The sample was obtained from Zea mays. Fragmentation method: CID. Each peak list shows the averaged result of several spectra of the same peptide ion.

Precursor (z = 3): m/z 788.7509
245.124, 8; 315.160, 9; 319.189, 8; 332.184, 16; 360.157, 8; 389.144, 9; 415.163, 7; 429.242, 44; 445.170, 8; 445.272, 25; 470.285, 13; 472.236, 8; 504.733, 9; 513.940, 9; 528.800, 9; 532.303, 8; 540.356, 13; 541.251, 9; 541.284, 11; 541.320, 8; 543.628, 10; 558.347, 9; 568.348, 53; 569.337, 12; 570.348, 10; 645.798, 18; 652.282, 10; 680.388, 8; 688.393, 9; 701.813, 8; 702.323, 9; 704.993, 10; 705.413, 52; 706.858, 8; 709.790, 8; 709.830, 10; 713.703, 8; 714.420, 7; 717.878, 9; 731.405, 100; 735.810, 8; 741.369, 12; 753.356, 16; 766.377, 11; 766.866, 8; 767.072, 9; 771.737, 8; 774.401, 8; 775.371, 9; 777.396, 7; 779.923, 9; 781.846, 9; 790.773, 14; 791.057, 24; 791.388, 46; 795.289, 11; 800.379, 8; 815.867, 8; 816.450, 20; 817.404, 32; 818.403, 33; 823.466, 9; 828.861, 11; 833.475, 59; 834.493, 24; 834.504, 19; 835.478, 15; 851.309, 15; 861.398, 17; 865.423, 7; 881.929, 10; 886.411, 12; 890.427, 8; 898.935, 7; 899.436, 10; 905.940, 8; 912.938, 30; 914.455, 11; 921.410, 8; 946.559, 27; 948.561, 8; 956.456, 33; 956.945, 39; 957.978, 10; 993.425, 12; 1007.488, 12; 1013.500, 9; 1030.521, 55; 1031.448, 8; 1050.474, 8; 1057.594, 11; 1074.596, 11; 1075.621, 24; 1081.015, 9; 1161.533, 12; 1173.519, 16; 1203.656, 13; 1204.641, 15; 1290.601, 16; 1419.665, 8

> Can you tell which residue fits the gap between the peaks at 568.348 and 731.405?
The step is 163.057; tyrosine (Y) has residue mass 163.063 and matches it.

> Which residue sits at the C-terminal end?
Lysine, i.e. K.

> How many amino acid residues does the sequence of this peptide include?
A total of 21 residues.

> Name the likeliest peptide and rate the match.
RGALAVYPSDMEQLQFLLNAK, 0.99

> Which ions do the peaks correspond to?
{"332.18": "y3 +NAK", "445.27": "y4 +L", "558.35": "y5 +L", "705.41": "y6 +F", "833.48": "y7 +Q", "946.56": "y8 +L", "1074.60": "y9 +Q", "1203.66": "y10 +E", "817.40": "y14^2+", "898.94": "y15^2+ +Y", "568.35": "b6", "731.41": "b7 +Y", "1030.52": "b10 +PSD", "1161.53": "b11 +M", "1290.60": "b12 +E", "645.80": "b12^2+", "709.83": "b13^2+ +Q", "766.38": "b14^2+ +L", "315.16": "y3-17", "541.32": "y5-17", "688.39": "y6-17", "816.45": "y7-17", "1057.59": "y9-17", "890.43": "y15-17^2+", "1013.50": "b10-17", "540.36": "a6", "389.14": "int MEQ", "766.87": "b14^2+ isotope", "834.49": "y7 isotope", "899.44": "y15^2+ isotope", "1204.64": "y10 isotope"}

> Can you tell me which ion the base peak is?
The peak at m/z 731.405 is assigned to b7, which represents the first 7 residues (RGALAVY), charge 1+.

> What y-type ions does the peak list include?
y3, y4, y5, y6, y7, y8, y9, y10, y14 and y15.